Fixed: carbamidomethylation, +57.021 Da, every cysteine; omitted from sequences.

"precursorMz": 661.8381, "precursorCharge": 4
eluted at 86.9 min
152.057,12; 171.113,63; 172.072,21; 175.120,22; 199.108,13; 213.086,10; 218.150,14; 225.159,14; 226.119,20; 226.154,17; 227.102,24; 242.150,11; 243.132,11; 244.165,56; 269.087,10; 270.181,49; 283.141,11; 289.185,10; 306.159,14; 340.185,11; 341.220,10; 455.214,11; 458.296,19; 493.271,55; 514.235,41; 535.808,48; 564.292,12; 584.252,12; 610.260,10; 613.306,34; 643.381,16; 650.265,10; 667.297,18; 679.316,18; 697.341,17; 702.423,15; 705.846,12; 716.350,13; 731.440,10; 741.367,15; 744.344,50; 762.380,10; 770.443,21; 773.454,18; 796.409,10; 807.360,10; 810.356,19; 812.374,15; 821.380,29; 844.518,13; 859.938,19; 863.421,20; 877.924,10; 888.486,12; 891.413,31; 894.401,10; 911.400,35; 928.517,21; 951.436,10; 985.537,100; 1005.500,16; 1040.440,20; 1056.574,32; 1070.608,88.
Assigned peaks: 172.07 b2, 269.09 b3-NH3, 535.81 y9++, 610.26 b13-NH3++, 667.30 b14++, 844.52 y7, 1070.61 y9
Peptide: GNNGGQRPPEGDGPQIPEIDELVKK 0.60
Neutral mass: 2643.323 Da

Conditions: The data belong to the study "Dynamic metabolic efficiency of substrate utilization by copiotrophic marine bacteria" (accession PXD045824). The study's record names Alteromonas macleodii and Ruegeria pomeroyi DSS-3. Sample conditions: strain: DSS-3; material: cells; medium: glucose + acetate. The enzyme used for digestion was trypsin. Note that the instrument was Orbitrap Fusion.